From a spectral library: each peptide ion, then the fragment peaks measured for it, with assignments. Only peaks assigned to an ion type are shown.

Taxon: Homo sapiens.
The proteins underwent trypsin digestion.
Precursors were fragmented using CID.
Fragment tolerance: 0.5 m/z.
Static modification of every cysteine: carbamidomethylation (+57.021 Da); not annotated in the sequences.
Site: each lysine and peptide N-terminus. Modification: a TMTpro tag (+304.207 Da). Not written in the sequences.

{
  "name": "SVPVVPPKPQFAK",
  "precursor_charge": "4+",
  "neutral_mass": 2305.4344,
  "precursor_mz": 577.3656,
  "ions": [[393.71,13,"b5(2+)"],[442.18,3,"b6(2+)"],[447.74,7,"y5(2+)"],[451.26,2,"y1"],[491.28,2,"b2"],[507.67,100,"y8(3+)"],[687.44,10,"b4"],[688.34,5,"b4+i"],[706.86,6,"b8(2+)"],[712.45,4,"y7(2+)"],[760.91,24,"y8(2+)"],[786.49,41,"b5"],[787.44,20,"b5+i"]]
}
Reliability: 0.99

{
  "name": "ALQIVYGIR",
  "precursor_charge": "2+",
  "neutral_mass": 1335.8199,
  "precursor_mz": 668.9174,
  "ions": [[328.26,13,"y3-17"],[348.18,21,"a1"],[376.21,63,"b1"],[489.32,39,"b2"],[491.26,29,"y4-17"],[508.30,50,"y4"],[607.32,22,"y5"],[617.44,66,"b3"],[659.89,100,"prec-18(2+)"],[720.44,55,"y6"],[721.50,17,"y6+i"],[730.43,76,"b4"],[829.54,86,"b5"],[830.58,39,"b5+i"],[848.51,58,"y7"],[961.54,66,"y8"],[992.62,46,"b6"],[1032.56,22,"b7-17"],[1049.55,42,"b7"],[1162.73,38,"b8"]]
}
Reliability: 0.99